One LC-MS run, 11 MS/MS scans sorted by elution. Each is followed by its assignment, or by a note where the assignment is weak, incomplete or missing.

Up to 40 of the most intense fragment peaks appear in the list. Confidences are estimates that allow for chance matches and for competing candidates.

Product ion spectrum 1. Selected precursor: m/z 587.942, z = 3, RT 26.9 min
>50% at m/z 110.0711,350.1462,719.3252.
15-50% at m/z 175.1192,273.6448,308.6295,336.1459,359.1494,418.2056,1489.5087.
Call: HPDEHTAVGVSVDGGER
Probability: 90%
Molecular formula: C72H112N24O28 | Explained intensity: 82% | Precursor neutral mass: 1760.804 Da | Residues whose order the peaks leave open: H1-D3, E4-H5, A7-V10, S11-D13, G14-E16
Marked peaks: 110.0711 (imm H); 175.1192 (y1); 308.6295 (b5++); 350.1462 (b3); 359.1494 (b6++); 418.2056 (y4); 719.3252 (y7)

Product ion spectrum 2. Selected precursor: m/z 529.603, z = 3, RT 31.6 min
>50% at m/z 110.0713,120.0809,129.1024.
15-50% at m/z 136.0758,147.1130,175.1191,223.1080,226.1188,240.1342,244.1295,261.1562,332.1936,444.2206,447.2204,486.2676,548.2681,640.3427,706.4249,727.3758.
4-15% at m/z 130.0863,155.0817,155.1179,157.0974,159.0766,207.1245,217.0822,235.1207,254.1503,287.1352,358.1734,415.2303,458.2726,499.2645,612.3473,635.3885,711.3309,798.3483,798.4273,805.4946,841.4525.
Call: VGVGTASNAHEAGFAAK
Probability: 60%
Other possibilities: something else (40%)
Precursor neutral mass: 1585.787 Da
Marked peaks: 110.0713 (imm H); 120.0809 (imm F); 129.1024 (a2); 130.0863 (y1-NH3); 147.1130 (y1); 157.0974 (b2)

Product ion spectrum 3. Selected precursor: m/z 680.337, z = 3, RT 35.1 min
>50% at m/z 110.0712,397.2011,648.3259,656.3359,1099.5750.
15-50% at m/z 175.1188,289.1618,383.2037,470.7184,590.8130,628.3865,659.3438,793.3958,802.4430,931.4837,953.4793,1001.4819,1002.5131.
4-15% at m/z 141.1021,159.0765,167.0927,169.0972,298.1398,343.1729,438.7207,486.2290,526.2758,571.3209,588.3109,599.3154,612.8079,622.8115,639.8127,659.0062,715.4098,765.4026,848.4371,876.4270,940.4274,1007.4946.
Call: REEAIGHM[+15.9949]PAESSPGVSIR
Probability: 99%
Molecular formula: C84H139N27O30S | Explained intensity: 63% | Protein match: tRNA (pseudouridine(54)-N(1))-methyltransferase (trmY, D4GTL8) | Protein's organism: Haloferax volcanii | Precursor neutral mass: 2037.989 Da | Residues whose order the peaks leave open: R1-A4, S13-I18
Marked peaks: 110.0712 (imm H); 141.1021 (internal-PA-CO); 169.0972 (internal-PA); 175.1188 (y1); 298.1398 (internal-PAE); 397.2011 (b7++); 470.7184 (b8++); 486.2290 (b4); 571.3209 (a5); 599.3154 (b5); 656.3359 (b6); 659.0062 (parent-CH4SO+++); 659.3438 (parent-CH4SO+++ isotope); 715.4098 (y7); 765.4026 (a7); 793.3958 (b7); 802.4430 (y8); 876.4270 (b8-CH4SO); 931.4837 (y9); 940.4274 (b8); 1002.5131 (y10); 1099.5750 (y11)

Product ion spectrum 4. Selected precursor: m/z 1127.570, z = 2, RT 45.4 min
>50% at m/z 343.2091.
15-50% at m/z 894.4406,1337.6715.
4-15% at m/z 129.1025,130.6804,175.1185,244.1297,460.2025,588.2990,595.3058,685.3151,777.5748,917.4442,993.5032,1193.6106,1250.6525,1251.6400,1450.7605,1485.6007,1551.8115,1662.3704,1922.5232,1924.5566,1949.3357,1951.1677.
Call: KSEDKDTISGTVVGIEHDPAR
Probability: 99%
Molecular formula: C94H156N28O36 | Explained intensity: 78% | Protein match: Large ribosomal subunit protein uL2 (rpl2, A0A558GB24) | Protein's organism: Haloferax volcanii | Precursor neutral mass: 2253.125 Da | Residues whose order the peaks leave open: K1-D4, T11-V12, G14-E16, H17-D18, P19-A20
Marked peaks: 175.1185 (y1); 244.1297 (internal-DK); 343.2091 (y3); 460.2025 (b4); 588.2990 (b5); 595.3058 (y5); 685.3151 (b6-H2O); 894.4406 (y8); 917.4442 (b8); 993.5032 (y9); 1193.6106 (y11); 1250.6525 (y12); 1337.6715 (y13); 1450.7605 (y14); 1551.8115 (y15)

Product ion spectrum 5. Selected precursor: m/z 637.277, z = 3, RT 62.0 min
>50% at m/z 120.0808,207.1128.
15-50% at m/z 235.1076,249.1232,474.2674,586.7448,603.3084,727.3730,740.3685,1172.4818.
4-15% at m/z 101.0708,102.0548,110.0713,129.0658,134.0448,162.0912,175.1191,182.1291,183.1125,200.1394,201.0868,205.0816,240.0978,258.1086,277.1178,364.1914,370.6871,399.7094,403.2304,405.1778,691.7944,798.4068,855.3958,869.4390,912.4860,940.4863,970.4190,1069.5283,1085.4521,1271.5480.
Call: SFFEQVSDDDHEAVER
Probability: 99%
Molecular formula: C81H116N22O32 | Explained intensity: 81% | Precursor neutral mass: 1908.809 Da | Residues whose order the peaks leave open: S1-F2, F3-Q5, V14-E15
Marked peaks: 101.0708 (imm Q); 102.0548 (imm E); 110.0713 (imm H); 120.0808 (imm F); 175.1191 (y1); 201.0868 (internal-EA); 207.1128 (a2); 235.1076 (b2); 240.0978 (internal-EQ-H2O); 249.1232 (internal-FE-CO); 258.1086 (internal-EQ); 277.1178 (internal-FE); 370.6871 (y6++); 403.2304 (y3); 405.1778 (internal-FEQ); 474.2674 (y4); 586.7448 (y10++); 603.3084 (y5); 691.7944 (y12-NH3++); 740.3685 (y6); 855.3958 (y7); 970.4190 (y8); 1085.4521 (y9); 1172.4818 (y10); 1271.5480 (y11)

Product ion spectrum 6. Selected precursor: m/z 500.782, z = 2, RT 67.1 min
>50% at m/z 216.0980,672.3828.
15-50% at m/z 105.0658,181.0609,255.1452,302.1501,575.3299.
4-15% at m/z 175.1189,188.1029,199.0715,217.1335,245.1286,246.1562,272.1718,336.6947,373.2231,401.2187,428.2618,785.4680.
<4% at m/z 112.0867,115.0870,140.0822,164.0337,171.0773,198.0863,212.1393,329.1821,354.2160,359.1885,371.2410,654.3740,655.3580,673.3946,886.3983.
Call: SQIPFGVPR
Probability: 99%
Molecular formula: C46H73N13O12 | Explained intensity: 81% | Precursor neutral mass: 999.549 Da | Residues whose order the peaks leave open: S1-Q2
Marked peaks: 112.0867 (imm R-NH3); 175.1189 (y1); 188.1029 (a2); 198.0863 (b2-H2O); 199.0715 (b2-NH3); 216.0980 (b2); 217.1335 (internal-PF-CO); 245.1286 (internal-PF); 255.1452 (y2-NH3); 272.1718 (y2); 302.1501 (internal-PFG); 329.1821 (b3); 336.6947 (y6++); 354.2160 (y3-NH3); 371.2410 (y3); 401.2187 (internal-PFGV); 428.2618 (y4); 575.3299 (y5); 655.3580 (y6-NH3); 672.3828 (y6); 785.4680 (y7)

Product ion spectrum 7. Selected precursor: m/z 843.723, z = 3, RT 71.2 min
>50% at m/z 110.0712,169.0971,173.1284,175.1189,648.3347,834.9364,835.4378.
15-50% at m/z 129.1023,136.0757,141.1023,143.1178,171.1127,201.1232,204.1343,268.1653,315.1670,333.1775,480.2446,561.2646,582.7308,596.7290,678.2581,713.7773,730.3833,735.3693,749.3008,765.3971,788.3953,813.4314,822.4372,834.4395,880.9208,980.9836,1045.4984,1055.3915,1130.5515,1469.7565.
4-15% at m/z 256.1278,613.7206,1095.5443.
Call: TVDQDHEDDHYAAVVVSPAFEGK
Probability: 99%
Molecular formula: C110H161N29O40 | Explained intensity: 58% | Protein match: BolA family transcriptional regulator (FQA18_07150, A0A558GC38) | Protein's organism: Haloferax volcanii | Precursor neutral mass: 2528.147 Da | Residues whose order the peaks leave open: T1-V2, D3-D9, P18-A19, G22-K23
Marked peaks: 110.0712 (imm H); 129.1023 (y1-H2O); 136.0757 (imm Y); 141.1023 (internal-PA-CO); 143.1178 (internal-AV-CO); 169.0971 (internal-PA); 171.1127 (internal-AV); 173.1284 (a2); 201.1232 (b2); 204.1343 (y2); 256.1278 (internal-SPA); 315.1670 (y3-H2O); 333.1775 (y3); 480.2446 (y4); 596.7290 (b10++); 648.3347 (y6); 678.2581 (b11++); 713.7773 (b12++); 735.3693 (y7); 749.3008 (b13++); 834.4395 (y8); 1055.3915 (b9)

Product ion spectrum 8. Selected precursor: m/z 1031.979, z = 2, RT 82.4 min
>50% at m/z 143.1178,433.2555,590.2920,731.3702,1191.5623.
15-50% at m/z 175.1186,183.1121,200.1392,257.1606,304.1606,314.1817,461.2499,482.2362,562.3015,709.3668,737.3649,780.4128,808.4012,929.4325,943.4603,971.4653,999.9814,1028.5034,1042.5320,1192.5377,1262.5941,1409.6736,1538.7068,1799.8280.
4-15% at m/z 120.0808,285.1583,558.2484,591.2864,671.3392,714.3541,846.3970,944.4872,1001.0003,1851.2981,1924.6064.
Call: GKSGFEFAYVMDNLAEER
Probability: 60%
Other possibilities: something else (40%)
Precursor neutral mass: 2061.943 Da
Marked peaks: 120.0808 (imm F); 175.1186 (y1); 304.1606 (y2); 714.3541 (y6-NH3); 731.3702 (y6); 846.3970 (y7)

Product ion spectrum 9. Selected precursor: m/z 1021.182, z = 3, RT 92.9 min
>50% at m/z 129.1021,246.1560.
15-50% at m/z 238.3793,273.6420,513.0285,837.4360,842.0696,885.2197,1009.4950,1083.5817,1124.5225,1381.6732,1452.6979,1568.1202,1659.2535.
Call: VQKLDEDAALLAADGVAEKDGDTYVIDAR
Probability: 90%
Molecular formula: C131H213N35O49 | Explained intensity: 39% | Protein match: Large ribosomal subunit protein uL15 (rpl15, A0A6C0UYD0) | Protein's organism: Haloferax volcanii | Precursor neutral mass: 3060.524 Da | Residues whose order the peaks leave open: V1-V16, A17-K19, G21-D27, A28-R29
Marked peaks: 246.1560 (y2); 1009.4950 (y9); 1124.5225 (y10); 1452.6979 (y13)

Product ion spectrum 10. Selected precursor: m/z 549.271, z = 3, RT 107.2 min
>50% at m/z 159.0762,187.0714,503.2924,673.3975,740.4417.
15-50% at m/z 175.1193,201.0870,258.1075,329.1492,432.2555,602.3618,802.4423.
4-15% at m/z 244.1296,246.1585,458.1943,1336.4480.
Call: DAAAEADSLEAVASVAR
Probability: 99%
Molecular formula: C67H112N20O28 | Explained intensity: 88% | Precursor neutral mass: 1644.791 Da | Residues whose order the peaks leave open: D1-A2, A6-L9, S14-V15
Marked peaks: 159.0762 (a2); 175.1193 (y1); 187.0714 (b2); 201.0870 (internal-AE); 246.1585 (y2); 258.1075 (b3); 329.1492 (b4); 432.2555 (y4); 458.1943 (b5); 503.2924 (y5); 602.3618 (y6); 673.3975 (y7); 802.4423 (y8)

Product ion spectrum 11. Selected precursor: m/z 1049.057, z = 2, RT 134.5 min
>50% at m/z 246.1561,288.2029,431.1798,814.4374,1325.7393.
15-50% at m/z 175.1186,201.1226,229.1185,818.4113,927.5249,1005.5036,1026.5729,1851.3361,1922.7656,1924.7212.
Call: DISDLDIGELVLPGTVVDAR
Probability: 90%
Molecular formula: C91H153N23O33 | Explained intensity: 62% | Protein match: Cyclase family protein (JK351_19625, A0A8T5CKC7) | Protein's organism: Haloferax volcanii | Precursor neutral mass: 2096.099 Da | Residues whose order the peaks leave open: D1-I2, S3-D4, L5-I7, G8-V11, P13-D18
Marked peaks: 175.1186 (y1); 201.1226 (a2); 229.1185 (b2); 246.1561 (y2); 431.1798 (b4); 814.4374 (y8); 927.5249 (y9); 1325.7393 (y13)

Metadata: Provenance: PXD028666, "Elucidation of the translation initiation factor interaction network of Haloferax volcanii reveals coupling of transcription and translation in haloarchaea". The sample originates from Haloferax volcanii. The study maps the protein-protein interaction network of archaeal translation initiation factors and RNA polymerase subunits in Haloferax volcanii. N-terminally His6-tagged baits were overproduced in deletion or wild-type strains, affinity isolated under high salt, and co-isolated proteins identified by LC-MS/MS, with DHFR-overproducing and empty-vector strains as negative controls, in three biological replicates. Recorded for this sample: material: cytoplasmic extract, nickel affinity eluate; extract: His6-tag co-affinity isolation, tryptic digest. Protein digestion was performed with trypsin. The spectra come from LTQ Orbitrap Velos, and fragmentation was by HCD.